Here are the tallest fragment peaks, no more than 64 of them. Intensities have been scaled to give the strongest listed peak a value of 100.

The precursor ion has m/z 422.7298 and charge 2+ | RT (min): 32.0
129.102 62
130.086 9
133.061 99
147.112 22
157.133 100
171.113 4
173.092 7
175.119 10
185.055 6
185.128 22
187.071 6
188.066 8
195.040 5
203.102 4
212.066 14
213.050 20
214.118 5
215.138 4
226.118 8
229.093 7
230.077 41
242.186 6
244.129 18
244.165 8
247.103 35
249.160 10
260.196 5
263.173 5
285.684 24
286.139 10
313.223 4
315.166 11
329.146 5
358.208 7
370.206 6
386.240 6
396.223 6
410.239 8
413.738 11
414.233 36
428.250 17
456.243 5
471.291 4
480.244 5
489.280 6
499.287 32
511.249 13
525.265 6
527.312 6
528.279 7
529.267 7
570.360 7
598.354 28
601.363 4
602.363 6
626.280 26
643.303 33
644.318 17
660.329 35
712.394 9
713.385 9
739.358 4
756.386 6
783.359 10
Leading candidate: ALKDAVNN
Reliability: almost certain, 99%
Modified residues: none
Chemical formula: C35H61N11O13
Monoisotopic mass: 843.4450 Da
Error: +0.0 ppm
Matched intensity: 60%
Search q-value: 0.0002
Source protein: DNA-binding protein HU (hup, C0DBJ4)
Residues: 84-91
Protein's organism: [Clostridium] asparagiforme
Residues whose order the peaks leave open: A1-L2
Interpreted peaks:
133.061: y1
247.103: y2
660.329: y6
185.128: b2
313.223: b3
428.250: b4
499.287: b5
598.354: b6
712.394: b7
229.093: y2-H2O
230.077: y2-NH3
329.146: y3-NH3
643.303: y6-NH3
756.386: y7-NH3
410.239: b4-H2O
157.133: a2
471.291: a5
570.360: a6
171.113: int(AV)
187.071: int(DA)
214.118: int(VN)
242.186: int(LK)
244.129: int(KD)
286.139: int(DAV)
315.166: int(KDA)
414.233: int(KDAV)

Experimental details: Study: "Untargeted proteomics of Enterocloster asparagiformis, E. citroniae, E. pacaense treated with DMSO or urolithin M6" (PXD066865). Recorded for this sample: material: cell lysate; treatment: vehicle (DMSO); time: 4 h. Enzyme: trypsin. Acquisition instrument: Orbitrap Fusion.